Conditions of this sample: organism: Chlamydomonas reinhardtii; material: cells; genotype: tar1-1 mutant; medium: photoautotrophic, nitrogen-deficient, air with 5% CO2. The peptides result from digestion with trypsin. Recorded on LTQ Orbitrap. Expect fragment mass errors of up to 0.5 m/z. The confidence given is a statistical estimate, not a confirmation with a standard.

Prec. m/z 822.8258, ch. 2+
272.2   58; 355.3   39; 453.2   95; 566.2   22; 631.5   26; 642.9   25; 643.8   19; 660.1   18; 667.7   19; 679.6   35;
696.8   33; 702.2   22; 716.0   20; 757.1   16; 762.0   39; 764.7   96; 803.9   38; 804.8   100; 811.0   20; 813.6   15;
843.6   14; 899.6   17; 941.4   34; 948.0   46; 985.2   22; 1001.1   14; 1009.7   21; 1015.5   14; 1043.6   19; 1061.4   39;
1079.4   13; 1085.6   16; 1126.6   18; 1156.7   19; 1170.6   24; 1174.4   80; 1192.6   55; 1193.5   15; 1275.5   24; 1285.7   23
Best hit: ETEDGGDDM[Oxidation]LLT[Phospho]PR
Certainty: 0.99
Also possible: -
Modifications: oxidation on M9 and phosphorylation on T12
Calculated mass: 1643.6386 Da
Bonds covered: 7 of 13
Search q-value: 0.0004
Observed mass: 1643.637 Da
Ions assigned: 272.2 = y2+; 355.3 = y3-H3PO4+; 453.2 = y3+; 566.2 = y4+; 679.6 = y5+; 843.6 = y7-H3PO4+; 941.4 = y7+; 1015.5 = y9-H3PO4+; 1061.4 = b10-H2O+; 1079.4 = b10+; 1170.6 = y10+; 1174.4 = b11-H2O+; 1192.6 = b11+; 1193.5 = b11+ M+1; 1275.5 = b12-H3PO4+; 1285.7 = y11+